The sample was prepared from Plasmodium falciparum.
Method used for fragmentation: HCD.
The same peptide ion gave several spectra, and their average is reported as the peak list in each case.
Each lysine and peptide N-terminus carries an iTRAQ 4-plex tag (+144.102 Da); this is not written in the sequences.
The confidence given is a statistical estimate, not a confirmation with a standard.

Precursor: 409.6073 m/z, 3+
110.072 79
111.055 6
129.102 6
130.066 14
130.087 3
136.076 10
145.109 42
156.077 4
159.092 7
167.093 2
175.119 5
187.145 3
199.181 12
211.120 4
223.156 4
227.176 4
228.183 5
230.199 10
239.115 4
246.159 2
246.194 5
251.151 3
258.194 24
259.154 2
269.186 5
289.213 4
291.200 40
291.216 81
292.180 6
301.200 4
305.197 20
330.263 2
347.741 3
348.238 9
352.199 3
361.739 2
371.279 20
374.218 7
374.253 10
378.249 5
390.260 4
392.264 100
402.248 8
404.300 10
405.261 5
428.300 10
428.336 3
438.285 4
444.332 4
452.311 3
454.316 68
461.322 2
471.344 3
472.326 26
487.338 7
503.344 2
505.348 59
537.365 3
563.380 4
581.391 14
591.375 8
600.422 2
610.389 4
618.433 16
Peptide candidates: {"IITHLLTK": "99%"}
Matched intensity: 73%
Cleavages seen: 7 of 7
Order not fixed by the main ion series: none
Fragment annotation: 392.264: y(2), 291.216: y(1), 110.072: Imm-H, 454.316: b(3)-H2O, 505.348: y(3), 145.109: cleaved tag, 472.326: b(3), 258.194: b(1), 305.197: b(4)²⁺, 371.279: b(2), 618.433: y(4), 199.181: int. LL-CO, 374.253: y(2)-H2O, 230.199: a(1), 591.375: b(4)-H2O, 487.338: y(3)-H2O, 378.249: y(5)²⁺, 239.115: int. TH, 227.176: int. LL, 211.120: int. TH-CO, 444.332: a(3), 223.156: int. HL-CO, 251.151: int. HL, 352.199: int. ITH, 600.422: y(4)-H2O, 361.739: b(5)²⁺